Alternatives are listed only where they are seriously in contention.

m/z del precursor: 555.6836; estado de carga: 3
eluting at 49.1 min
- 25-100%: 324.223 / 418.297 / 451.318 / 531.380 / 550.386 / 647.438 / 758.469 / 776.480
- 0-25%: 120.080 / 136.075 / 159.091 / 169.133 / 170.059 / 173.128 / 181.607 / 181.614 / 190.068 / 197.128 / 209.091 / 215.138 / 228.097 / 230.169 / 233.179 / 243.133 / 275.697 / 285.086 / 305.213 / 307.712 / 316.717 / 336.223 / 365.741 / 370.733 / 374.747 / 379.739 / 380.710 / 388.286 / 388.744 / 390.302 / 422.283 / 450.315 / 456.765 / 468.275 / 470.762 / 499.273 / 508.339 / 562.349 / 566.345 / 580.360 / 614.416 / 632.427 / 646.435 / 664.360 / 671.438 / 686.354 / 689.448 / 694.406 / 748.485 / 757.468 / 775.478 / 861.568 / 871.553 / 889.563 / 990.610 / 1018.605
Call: (+304.21)-LLTGSLEPVK(+304.21) (0.99)
Modified residues: a TMTpro tag on the N-terminus and a TMTpro tag on K10
Calculated mass: 1664.0370 Da
Bond coverage: 9 of 9
Observed mass: 1664.029 Da
Order not fixed by the main ion series: none
Peak annotations: 647.44 y3 | 451.32 y1 | 776.48 b5 | 758.47 b5-H2O | 324.22 y3(2+) | 531.38 b2 | 550.39 y2 | 418.30 b1 | 169.13 internal PV-CO | 689.45 b4 | 1018.61 b7 | 889.56 b6 | 632.43 b3 | 379.74 y4-H2O(2+) | 305.21 whole tag | 748.49 a5 | 871.55 b6-H2O | 197.13 internal PV | 243.13 internal LE | 390.30 a1 | 861.57 a6 | 990.61 a7 | 388.74 y4(2+) | 671.44 b4-H2O | 275.70 y2(2+) | 614.42 b3-H2O | 215.14 internal LT

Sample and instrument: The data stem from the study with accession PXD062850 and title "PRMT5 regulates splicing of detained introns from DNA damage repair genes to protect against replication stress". Taxon: Homo sapiens. Conditions of this sample: material: Merkel cell carcinoma cells. The peptides come from proteins digested with trypsin. Spectra were recorded on Orbitrap Eclipse using HCD fragmentation.